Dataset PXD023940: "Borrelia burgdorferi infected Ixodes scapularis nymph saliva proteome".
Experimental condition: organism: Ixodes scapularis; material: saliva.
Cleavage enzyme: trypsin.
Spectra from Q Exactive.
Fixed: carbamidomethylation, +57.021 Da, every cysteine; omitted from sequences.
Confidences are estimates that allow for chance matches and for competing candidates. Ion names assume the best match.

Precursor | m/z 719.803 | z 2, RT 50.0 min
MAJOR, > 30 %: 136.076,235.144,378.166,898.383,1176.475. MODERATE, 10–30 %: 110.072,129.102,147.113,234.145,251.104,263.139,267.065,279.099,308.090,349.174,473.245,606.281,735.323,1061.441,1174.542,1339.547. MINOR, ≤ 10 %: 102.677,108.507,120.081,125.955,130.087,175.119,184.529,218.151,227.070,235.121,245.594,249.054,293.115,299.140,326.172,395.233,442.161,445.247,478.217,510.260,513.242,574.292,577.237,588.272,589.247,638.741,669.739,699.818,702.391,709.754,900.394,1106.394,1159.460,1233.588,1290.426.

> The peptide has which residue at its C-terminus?
K, lysine.

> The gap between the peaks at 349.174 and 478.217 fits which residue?
Between the peaks lies a gap of 129.043, matching glutamate (E), for which the residue mass is 129.043.

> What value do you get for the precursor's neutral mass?
Multiplying (m/z − 1.00728) by 2 gives a neutral mass of 1437.591 Da.

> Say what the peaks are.
y1 147.113
y2 234.145
y3 349.174
y4 478.217
y5 606.281
y6 735.323
y7 898.383
y8 1061.441
y9 1176.475
y10 1339.547
b2 263.139
b3 378.166
y1-H2O 129.102
y1-NH3 130.087
y5-H2O 588.272
y5-NH3 589.247
y9-NH3 1159.460
a2 235.144
YD-CO internal 251.104
YD internal 279.099
YE internal 293.115
YDY internal 442.161
Imm-Y 136.076

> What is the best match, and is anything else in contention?
* VYDYYEQEN[Deamidated]SK [99%]

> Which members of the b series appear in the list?
b2 and b3.